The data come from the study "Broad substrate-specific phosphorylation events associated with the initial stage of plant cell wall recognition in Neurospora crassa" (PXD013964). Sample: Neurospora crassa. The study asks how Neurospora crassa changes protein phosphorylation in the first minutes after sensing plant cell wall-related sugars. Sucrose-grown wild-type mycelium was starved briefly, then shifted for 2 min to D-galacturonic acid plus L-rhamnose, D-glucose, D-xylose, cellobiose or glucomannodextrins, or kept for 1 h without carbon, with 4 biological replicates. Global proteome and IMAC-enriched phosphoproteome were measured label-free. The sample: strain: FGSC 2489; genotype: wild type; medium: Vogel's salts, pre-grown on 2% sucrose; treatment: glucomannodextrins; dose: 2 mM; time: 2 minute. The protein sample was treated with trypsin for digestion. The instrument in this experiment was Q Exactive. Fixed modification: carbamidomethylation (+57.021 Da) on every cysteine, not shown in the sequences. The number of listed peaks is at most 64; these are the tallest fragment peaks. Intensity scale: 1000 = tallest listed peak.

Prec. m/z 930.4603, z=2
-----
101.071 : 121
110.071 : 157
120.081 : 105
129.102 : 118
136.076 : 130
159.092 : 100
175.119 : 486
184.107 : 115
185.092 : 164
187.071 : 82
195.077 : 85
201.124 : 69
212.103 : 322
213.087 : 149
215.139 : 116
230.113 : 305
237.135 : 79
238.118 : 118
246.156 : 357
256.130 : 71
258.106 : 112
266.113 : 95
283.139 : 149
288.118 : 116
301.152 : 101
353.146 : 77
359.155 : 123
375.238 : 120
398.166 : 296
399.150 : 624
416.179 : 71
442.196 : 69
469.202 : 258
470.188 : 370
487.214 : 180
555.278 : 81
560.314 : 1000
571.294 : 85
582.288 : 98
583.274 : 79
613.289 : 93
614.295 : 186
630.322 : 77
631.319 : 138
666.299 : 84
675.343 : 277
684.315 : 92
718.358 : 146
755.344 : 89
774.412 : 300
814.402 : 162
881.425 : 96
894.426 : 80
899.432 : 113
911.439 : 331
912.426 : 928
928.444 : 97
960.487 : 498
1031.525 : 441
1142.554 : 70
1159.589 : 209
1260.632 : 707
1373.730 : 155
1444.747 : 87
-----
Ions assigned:
560.314  y5
1260.632  y11
399.150  b4-17
960.487  y8
175.119  y1
1031.525  y9
470.188  b5-17
212.103  b2-18
230.113  b2
774.412  y7
398.166  b4-18
675.343  y6
469.202  b5-18
1159.589  y10
487.214  b5
1373.730  y12
283.139  b3-18
213.087  b2-17
359.155  internal-TADA
101.071  a1
375.238  y3
215.139  internal-IT
288.118  internal-TAD
258.106  internal-ADA
301.152  b3
159.092  imm(W)
582.288  b6-18
684.315  b7-17
1444.747  y13
571.294  y10-18^2
187.071  internal-AD
583.274  b6-17
416.179  b4
1142.554  y10-17
201.124  internal-SL
First choice: QTADAITQAWVDGQSLR
Match probability: 0.99
Chemical formula: C79H126N24O28
Precursor mass error: -6.1 ppm
Intensity explained: 65%
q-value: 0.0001
Protein: 2-methylcitrate dehydratase (NCU00680, Q7SHX3)
Organism: Neurospora crassa
Measured neutral mass: 1858.906 Da
Order not fixed by the main ion series: Q1-T2, G13-Q14, S15-L16